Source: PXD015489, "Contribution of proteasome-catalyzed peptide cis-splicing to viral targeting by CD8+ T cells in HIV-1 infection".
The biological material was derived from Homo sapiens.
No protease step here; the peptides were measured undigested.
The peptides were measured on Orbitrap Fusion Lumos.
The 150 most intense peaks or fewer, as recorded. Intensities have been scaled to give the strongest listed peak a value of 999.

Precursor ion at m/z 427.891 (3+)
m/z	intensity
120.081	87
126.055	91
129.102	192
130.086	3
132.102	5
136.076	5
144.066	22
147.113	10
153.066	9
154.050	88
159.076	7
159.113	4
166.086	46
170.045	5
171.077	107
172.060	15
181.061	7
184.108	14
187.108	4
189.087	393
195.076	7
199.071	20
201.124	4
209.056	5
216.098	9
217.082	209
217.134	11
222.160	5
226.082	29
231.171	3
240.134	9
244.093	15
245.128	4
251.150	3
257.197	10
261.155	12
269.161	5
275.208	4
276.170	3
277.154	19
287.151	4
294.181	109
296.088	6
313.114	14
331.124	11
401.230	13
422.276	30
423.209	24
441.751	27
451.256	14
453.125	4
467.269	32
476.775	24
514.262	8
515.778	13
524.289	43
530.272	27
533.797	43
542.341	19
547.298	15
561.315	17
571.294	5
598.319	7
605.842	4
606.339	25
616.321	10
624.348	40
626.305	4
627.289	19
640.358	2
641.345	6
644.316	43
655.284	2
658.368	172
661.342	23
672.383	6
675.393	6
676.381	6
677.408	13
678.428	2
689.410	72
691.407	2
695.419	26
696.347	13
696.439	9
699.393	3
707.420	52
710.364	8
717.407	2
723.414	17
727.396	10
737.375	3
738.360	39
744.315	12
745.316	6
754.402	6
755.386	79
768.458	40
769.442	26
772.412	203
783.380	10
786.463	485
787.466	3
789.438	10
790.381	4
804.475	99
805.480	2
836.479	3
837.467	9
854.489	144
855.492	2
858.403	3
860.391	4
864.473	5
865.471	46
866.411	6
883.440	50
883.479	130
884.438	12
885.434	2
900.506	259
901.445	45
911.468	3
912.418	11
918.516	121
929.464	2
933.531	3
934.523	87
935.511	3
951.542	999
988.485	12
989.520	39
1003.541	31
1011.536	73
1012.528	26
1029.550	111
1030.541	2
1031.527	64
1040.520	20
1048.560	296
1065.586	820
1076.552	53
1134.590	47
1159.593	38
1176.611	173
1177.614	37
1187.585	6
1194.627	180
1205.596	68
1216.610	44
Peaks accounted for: 166.086 is y1+ +F; 294.181 is y2+ +K; 422.276 is y3+ +K; 707.420 is y5+ +RE; 854.489 is y6+ +F; 951.542 is y7+ +P; 1065.586 is y8+ +N; 1194.627 is y9+ +E; 217.082 is b2+ +SE; 331.124 is b3+ +N; 860.391 is b7+; 988.485 is b8+ +K; 276.170 is y2-H2O+; 277.154 is y2-NH3+; 689.410 is y5-H2O+; 836.479 is y6-H2O+; 837.467 is y6-NH3+; 933.531 is y7-H2O+; 934.523 is y7-NH3+; 467.269 is y7-H2O++; 1048.560 is y8-NH3+; 524.289 is y8-H2O++; 1176.611 is y9-H2O+; 199.071 is b2-H2O+; 313.114 is b3-H2O+; 189.087 is a2+; 216.098 is int(EN-CO); 217.134 is int(PF-CO); 226.082 is int(EN-H2O); 244.093 is int(EN); 245.128 is int(PF); 257.197 is int(KK); 401.230 is int(PFR); 530.272 is int(PFRE); 542.341 is int(REKK); 561.315 is int(FREK); 658.368 is int(PFREK); 786.463 is int(PFREKK); 120.081 is immonium F; 787.466 is int(PFREKK) 13C; 855.492 is y6+ 13C; 1177.614 is y9-H2O+ 13C
Potential peptides:
#1 SENPFREKKF 99%
Monoisotopic mass: 1280.6513 Da
Explained intensity: 61%
Cleavages seen: 8 of 9
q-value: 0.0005
Measured neutral mass: 1280.651 Da
Order not fixed by the main ion series: R6-E7